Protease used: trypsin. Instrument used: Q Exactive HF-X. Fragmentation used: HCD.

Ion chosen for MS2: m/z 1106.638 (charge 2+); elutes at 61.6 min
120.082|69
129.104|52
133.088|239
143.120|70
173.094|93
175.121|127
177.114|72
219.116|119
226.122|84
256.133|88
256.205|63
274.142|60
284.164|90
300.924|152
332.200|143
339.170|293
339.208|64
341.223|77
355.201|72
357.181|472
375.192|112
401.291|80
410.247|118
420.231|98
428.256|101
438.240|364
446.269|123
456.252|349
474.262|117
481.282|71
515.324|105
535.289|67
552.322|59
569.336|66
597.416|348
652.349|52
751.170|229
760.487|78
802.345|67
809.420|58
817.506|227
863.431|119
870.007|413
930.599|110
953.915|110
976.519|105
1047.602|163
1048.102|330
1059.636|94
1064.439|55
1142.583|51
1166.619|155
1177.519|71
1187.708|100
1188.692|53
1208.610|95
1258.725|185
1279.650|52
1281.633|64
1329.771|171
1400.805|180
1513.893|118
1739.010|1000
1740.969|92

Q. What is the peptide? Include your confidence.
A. TATTVPGALAAAQEIGYPVLIR (0.99)

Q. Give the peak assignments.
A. {"b(2)": 173.094, "y(1)": 175.121, "PGA internal": 226.122, "b(3)-H2O": 256.133, "b(3)": 274.142, "PGAL internal": 339.208, "TVPG internal": 355.201, "b(4)-H2O": 357.181, "b(4)": 375.192, "y(3)": 401.291, "PGALA internal": 410.247, "a(5)": 446.269, "b(5)-H2O": 456.252, "b(5)": 474.262, "PGALAA internal": 481.282, "y(5)": 597.416, "y(6)": 760.487, "y(7)": 817.506, "y(17) 2+": 870.007, "y(21)-NH3 2+": 1047.602, "y(21)-NH3 2+ 13C": 1048.102, "y(9)": 1059.636, "y(11)": 1258.725, "y(12)": 1329.771, "y(13)": 1400.805, "y(14)": 1513.893, "y(17)": 1739.010}

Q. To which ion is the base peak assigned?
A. What appears at m/z 1739.010 is y(17), namely the last 17 residues (PGALAAAQEIGYPVLIR), charge 1+.

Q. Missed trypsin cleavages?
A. No missed cleavages.

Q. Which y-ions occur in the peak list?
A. y1, y3, y5, y6, y7, y9, y11, y12, y13, y14 and y17.

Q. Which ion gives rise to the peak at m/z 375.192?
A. m/z 375.192 corresponds to b(4), i.e. the first 4 residues (TATT), charge 1+.